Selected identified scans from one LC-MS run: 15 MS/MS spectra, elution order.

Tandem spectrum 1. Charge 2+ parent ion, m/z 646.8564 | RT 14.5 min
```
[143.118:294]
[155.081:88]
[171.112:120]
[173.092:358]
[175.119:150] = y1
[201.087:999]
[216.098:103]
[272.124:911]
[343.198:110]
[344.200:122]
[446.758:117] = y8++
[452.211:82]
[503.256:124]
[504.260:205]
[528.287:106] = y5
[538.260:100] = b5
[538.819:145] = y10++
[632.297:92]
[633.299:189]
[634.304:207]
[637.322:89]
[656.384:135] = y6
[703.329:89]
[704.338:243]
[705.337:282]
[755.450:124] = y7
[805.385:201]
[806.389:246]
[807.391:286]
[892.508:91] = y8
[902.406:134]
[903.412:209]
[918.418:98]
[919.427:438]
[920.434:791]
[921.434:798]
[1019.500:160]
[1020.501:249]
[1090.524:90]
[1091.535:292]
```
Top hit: TDLAHVKPQGAR
Conf.: highly likely
Close rivals: none in contention
Chemical formula: C55H93N19O17
Calculated mass: 1291.6997 Da
Mass error: -1.1 ppm
Intensity explained: 10%
Cleavages seen: 6 of 11

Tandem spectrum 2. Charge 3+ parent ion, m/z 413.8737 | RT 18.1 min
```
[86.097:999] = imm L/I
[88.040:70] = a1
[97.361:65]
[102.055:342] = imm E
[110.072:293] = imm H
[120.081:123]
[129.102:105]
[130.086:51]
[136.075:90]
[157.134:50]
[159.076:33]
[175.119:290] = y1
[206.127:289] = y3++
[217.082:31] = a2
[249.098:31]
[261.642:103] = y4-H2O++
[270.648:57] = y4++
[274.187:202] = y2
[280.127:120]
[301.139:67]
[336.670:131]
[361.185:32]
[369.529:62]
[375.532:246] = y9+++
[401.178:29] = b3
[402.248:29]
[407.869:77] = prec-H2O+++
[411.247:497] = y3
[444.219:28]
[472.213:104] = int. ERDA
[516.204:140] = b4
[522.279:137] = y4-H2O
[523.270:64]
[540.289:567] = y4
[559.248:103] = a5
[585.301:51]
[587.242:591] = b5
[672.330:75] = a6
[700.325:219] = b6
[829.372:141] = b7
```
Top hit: DERDAIEHVR
Conf.: almost certain
Close rivals: none in contention
Chemical formula: C50H82N18O19
Calculated mass: 1238.6004 Da
Mass error: -0.9 ppm
Intensity explained: 83%
Cleavages seen: 8 of 9

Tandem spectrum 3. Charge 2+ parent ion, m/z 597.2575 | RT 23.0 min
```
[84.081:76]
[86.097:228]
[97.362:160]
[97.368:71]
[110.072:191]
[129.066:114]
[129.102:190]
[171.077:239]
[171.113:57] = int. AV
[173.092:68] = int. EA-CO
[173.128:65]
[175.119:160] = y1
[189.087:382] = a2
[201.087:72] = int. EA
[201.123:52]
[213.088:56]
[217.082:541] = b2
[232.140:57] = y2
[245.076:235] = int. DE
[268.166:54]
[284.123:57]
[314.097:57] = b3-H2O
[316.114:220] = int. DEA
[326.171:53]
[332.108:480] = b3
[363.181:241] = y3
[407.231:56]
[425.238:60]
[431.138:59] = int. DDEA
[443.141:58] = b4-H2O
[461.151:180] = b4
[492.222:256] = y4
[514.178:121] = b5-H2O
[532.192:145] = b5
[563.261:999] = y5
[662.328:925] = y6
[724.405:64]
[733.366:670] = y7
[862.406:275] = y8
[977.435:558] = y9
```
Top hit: TDDEAVAEMGR
Conf.: almost certain
Close rivals: none in contention
Chemical formula: C46H76N14O21S
Calculated mass: 1192.5030 Da
Mass error: -2.2 ppm
Intensity explained: 79%
Cleavages seen: 9 of 10

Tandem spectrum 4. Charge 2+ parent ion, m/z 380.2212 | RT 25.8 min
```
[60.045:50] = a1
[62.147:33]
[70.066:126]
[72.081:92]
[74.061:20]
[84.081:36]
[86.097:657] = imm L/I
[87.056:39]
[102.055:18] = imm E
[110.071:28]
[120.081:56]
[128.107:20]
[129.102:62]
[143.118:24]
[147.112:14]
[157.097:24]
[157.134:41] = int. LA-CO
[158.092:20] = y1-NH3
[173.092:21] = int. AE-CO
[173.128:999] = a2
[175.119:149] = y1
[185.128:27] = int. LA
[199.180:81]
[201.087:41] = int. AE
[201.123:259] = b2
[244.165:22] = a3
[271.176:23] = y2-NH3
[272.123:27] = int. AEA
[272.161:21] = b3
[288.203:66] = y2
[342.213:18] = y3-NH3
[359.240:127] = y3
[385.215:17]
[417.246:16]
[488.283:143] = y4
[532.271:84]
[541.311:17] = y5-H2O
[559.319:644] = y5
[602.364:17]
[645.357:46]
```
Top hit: SLAEAIR
Conf.: almost certain
Close rivals: none in contention
Chemical formula: C32H58N10O11
Calculated mass: 758.4287 Da
Mass error: -1.1 ppm
Intensity explained: 80%
Cleavages seen: 5 of 6

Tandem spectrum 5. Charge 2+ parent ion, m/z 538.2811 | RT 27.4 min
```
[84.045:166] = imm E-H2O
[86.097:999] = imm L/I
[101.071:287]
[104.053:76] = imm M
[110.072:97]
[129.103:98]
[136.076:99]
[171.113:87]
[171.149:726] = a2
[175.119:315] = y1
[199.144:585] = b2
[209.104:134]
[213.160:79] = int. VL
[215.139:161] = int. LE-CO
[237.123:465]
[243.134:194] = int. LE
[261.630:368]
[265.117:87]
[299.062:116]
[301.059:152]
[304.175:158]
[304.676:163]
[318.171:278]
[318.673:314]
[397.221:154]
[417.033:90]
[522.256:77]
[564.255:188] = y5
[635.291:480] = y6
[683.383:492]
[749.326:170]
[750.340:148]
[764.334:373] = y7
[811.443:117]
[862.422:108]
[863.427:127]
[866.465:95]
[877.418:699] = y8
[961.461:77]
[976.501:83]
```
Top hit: VVLEASGNMR
Conf.: almost certain
Close rivals: none in contention
Chemical formula: C44H78N14O15S
Calculated mass: 1074.5492 Da
Mass error: -1.4 ppm
Intensity explained: 52%
Cleavages seen: 5 of 9

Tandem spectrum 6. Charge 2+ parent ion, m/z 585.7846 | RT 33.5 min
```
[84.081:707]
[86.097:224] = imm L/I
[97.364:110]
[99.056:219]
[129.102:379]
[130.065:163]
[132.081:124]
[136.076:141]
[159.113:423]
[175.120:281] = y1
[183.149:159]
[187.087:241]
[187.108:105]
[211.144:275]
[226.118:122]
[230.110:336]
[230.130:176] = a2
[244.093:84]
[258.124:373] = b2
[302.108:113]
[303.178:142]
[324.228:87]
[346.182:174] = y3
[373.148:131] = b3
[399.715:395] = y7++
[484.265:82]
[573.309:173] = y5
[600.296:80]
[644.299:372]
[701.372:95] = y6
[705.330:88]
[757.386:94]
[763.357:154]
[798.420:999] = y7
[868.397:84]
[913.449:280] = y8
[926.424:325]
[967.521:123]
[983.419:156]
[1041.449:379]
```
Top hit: AWDPQNIGNR
Conf.: almost certain
Close rivals: none in contention
Chemical formula: C50H75N17O16
Calculated mass: 1169.5578 Da
Mass error: -2.7 ppm
Intensity explained: 36%
Cleavages seen: 6 of 9

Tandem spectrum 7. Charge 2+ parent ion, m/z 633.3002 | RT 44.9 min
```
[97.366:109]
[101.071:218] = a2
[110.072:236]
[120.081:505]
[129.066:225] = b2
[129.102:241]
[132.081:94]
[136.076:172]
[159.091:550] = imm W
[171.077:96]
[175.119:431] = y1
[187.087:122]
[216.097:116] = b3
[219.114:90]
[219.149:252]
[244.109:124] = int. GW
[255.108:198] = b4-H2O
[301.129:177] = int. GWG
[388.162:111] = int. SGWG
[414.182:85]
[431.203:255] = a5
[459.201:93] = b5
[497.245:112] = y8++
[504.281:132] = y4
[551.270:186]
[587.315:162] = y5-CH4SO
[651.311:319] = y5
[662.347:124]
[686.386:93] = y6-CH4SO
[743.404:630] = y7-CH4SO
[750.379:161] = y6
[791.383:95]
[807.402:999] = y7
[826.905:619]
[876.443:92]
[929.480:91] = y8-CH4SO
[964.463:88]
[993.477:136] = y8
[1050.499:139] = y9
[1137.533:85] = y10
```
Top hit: GASGWGVM(ox)TLDR
Conf.: almost certain
Close rivals: none in contention
Chemical formula: C53H84N16O18S
Calculated mass: 1264.5870 Da
Mass error: -0.9 ppm
Intensity explained: 63%
Cleavages seen: 8 of 11

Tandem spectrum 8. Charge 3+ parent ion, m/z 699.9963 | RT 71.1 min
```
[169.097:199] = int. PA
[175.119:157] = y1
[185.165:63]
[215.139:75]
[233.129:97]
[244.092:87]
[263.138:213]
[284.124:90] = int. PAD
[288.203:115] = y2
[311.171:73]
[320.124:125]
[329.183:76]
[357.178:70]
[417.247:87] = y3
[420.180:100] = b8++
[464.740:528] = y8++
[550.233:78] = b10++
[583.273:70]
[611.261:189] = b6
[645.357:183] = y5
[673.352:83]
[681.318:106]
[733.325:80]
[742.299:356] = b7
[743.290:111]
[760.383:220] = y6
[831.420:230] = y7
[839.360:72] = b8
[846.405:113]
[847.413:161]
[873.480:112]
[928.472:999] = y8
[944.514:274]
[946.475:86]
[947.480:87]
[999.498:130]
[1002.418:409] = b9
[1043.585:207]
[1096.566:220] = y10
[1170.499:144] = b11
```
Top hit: AGECHLMPYPAPADLDEIR
Conf.: highly likely
Close rivals: none in contention
Likely co-fragmented peptide: ADGIVAQIDQTLR, charge 2, m/z 700.38; its peaks: b3 244.09; b4 357.18; y7 873.48; y8 944.51; y9 1043.59

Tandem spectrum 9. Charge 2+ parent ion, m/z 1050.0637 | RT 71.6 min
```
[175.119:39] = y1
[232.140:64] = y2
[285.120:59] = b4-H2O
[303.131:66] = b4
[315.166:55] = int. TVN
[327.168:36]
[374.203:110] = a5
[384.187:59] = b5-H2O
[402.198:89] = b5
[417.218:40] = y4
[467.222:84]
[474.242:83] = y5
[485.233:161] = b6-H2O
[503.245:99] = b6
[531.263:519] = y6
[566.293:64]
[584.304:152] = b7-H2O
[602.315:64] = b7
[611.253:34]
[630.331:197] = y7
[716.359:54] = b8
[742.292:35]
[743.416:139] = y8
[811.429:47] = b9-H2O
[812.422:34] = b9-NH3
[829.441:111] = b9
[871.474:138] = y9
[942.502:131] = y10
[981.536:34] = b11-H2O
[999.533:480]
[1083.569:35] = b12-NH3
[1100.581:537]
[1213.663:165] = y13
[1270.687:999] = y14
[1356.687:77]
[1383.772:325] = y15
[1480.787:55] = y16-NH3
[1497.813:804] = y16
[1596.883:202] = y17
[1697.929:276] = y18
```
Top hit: ASSGVTVNLGLTGAQLVGGGQGR
Conf.: almost certain
Close rivals: none in contention
Chemical formula: C87H151N29O31
Calculated mass: 2098.1131 Da
Mass error: -0.1 ppm
Intensity explained: 80%
Cleavages seen: 16 of 22

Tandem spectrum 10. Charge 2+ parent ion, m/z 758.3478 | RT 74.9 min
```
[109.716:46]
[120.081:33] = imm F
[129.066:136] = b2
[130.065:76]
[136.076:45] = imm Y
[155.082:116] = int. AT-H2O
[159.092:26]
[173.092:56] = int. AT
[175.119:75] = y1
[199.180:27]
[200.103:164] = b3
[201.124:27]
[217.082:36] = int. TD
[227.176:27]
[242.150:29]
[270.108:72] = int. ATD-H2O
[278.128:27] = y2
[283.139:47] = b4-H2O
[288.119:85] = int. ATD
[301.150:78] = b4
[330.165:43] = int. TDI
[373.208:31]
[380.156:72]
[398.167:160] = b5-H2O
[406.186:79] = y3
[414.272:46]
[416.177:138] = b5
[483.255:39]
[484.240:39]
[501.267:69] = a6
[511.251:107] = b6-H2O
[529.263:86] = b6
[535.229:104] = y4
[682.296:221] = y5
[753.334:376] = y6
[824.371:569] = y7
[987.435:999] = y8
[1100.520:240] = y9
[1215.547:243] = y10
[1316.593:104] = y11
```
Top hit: GAATDIYAAFEQCR
Conf.: highly likely
Close rivals: none in contention

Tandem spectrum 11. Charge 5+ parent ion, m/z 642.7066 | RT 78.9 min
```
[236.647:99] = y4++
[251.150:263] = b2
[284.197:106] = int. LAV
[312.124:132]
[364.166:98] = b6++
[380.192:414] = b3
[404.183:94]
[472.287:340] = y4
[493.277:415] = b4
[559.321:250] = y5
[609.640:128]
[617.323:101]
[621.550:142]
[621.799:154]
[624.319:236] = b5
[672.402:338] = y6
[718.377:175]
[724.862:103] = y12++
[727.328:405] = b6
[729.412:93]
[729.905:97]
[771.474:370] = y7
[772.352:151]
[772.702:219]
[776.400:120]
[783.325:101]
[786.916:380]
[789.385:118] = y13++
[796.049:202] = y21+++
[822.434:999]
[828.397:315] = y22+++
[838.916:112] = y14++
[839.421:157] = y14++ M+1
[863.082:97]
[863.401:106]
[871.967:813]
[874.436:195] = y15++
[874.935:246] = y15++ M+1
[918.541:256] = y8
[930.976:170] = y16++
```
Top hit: LHEIMCPADDSHLAVEYDDHFVLSPSIR
Conf.: highly likely
Close rivals: none in contention

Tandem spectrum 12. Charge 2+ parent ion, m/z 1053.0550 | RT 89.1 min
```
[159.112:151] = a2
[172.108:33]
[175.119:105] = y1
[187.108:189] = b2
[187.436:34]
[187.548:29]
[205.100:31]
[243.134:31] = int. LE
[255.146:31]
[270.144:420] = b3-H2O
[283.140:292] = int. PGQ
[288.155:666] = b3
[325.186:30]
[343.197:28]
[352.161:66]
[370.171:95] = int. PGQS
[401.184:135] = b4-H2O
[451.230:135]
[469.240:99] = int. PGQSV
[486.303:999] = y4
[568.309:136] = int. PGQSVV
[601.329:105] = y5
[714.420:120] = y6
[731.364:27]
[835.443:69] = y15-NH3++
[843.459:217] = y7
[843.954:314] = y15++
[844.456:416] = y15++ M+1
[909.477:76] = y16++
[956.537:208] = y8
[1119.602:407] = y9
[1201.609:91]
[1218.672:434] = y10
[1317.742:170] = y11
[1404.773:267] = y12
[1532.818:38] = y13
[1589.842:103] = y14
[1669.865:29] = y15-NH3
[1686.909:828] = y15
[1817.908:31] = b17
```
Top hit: SVTMPGQSVVYLELDPTIR
Conf.: almost certain
Close rivals: none in contention
Chemical formula: C93H153N23O30S
Calculated mass: 2104.0874 Da
Mass error: +3.8 ppm
Intensity explained: 93%
Cleavages seen: 16 of 18

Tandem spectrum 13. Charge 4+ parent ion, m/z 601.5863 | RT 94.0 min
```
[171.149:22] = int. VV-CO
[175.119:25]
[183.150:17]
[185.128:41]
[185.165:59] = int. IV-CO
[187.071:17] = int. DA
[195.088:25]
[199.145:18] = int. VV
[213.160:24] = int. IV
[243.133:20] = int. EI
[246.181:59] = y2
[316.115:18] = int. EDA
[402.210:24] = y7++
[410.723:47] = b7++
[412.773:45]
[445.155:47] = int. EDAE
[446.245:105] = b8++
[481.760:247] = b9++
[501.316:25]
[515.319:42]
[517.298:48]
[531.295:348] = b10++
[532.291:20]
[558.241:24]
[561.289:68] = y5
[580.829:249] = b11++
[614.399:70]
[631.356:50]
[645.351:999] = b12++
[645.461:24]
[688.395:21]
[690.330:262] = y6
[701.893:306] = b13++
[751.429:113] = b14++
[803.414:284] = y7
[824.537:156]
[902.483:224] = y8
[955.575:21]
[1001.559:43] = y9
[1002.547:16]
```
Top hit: RDVAQLHAAVVEIVVLEDAEVK
Conf.: almost certain
Close rivals: none in contention
Chemical formula: C106H179N29O34
Calculated mass: 2402.3169 Da
Mass error: -0.3 ppm
Intensity explained: 84%
Cleavages seen: 12 of 21

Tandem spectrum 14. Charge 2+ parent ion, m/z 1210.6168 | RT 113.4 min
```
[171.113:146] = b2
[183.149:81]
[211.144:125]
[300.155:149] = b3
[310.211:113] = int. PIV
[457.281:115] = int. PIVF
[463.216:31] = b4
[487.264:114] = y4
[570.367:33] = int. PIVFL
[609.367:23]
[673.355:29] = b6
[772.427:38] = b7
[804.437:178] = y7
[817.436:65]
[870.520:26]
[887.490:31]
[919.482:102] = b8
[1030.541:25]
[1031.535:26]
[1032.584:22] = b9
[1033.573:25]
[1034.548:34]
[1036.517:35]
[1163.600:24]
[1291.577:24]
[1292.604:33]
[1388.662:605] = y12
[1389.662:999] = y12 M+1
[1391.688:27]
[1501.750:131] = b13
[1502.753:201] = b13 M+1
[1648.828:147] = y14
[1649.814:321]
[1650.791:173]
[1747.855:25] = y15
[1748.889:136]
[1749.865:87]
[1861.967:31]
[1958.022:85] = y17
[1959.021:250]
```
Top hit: GLEYPIVFLPGWEDGLFPSQR
Conf.: almost certain
Close rivals: none in contention
Chemical formula: C116H166N26O31
Calculated mass: 2419.2212 Da
Mass error: -0.9 ppm
Intensity explained: 67%
Cleavages seen: 10 of 20

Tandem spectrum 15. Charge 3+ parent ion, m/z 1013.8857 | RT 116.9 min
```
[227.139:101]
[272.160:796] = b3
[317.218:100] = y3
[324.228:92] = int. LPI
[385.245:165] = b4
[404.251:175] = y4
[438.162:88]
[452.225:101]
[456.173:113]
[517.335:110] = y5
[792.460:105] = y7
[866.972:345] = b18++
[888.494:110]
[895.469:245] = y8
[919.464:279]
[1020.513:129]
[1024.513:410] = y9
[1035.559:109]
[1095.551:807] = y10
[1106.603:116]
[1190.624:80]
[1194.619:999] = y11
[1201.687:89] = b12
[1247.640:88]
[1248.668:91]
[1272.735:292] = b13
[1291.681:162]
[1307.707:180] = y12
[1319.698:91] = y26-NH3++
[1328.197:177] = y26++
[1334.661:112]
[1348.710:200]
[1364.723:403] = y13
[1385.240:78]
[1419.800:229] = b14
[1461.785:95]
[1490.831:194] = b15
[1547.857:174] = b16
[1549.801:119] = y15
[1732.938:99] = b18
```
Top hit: TAVLPILLHGDAAFAGQGIVAECFQLSGIK
Conf.: highly likely
Close rivals: none in contention

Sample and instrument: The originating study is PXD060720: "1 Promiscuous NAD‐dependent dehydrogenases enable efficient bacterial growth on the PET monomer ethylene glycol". Species of origin: Paracoccus denitrificans SD1. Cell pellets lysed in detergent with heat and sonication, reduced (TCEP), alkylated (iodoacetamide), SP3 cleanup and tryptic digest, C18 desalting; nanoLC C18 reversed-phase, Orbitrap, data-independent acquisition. The sample: material: cells. Digestion was done with trypsin. Instrument: Orbitrap Exploris 480, HCD.